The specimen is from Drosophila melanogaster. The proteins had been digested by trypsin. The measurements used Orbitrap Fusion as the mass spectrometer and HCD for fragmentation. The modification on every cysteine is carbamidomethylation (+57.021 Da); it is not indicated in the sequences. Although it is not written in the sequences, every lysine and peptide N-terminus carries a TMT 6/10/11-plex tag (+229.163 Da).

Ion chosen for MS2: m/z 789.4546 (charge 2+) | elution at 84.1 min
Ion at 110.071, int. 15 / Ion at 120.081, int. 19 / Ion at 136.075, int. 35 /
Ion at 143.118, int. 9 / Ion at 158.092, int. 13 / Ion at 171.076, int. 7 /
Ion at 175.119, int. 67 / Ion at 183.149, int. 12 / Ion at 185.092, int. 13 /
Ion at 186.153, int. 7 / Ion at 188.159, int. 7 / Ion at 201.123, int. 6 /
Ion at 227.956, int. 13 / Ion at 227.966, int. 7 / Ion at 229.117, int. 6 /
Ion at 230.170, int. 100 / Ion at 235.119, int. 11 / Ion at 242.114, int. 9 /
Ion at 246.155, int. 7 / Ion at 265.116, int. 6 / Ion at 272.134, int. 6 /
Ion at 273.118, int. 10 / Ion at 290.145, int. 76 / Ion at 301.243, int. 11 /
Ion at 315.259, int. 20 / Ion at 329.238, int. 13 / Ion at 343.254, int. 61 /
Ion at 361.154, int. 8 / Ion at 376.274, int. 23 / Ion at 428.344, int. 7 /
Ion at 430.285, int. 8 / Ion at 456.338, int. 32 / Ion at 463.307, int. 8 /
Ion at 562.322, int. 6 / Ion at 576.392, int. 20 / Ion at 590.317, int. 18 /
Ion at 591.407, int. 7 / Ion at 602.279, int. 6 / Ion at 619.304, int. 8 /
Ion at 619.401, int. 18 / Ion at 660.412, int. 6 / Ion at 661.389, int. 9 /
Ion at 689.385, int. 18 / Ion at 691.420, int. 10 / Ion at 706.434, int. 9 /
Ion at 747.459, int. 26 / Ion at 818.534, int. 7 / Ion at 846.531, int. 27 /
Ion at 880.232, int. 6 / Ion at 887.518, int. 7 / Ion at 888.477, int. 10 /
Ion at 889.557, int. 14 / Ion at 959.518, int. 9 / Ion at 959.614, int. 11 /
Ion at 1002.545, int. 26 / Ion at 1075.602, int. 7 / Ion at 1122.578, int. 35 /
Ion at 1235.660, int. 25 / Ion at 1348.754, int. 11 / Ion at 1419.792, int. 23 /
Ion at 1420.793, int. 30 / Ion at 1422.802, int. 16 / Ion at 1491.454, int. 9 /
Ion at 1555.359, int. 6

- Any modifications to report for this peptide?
  None to report.

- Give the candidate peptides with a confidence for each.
  LIYAGVILTDDR (0.90)

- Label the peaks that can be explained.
  136.075: immonium Y
158.092: y1-NH3
175.119: y1
230.170: whole tag
272.134: y2-H2O
273.118: y2-NH3
290.145: y2
315.259: a1
343.254: b1
428.344: a2
456.338: b2
591.407: a3
602.279: y5-NH3
619.304: y5
619.401: b3
747.459: b5
818.534: a6
846.531: b6
888.477: y8
959.518: y9
959.614: b7
1122.578: y10
1235.660: y11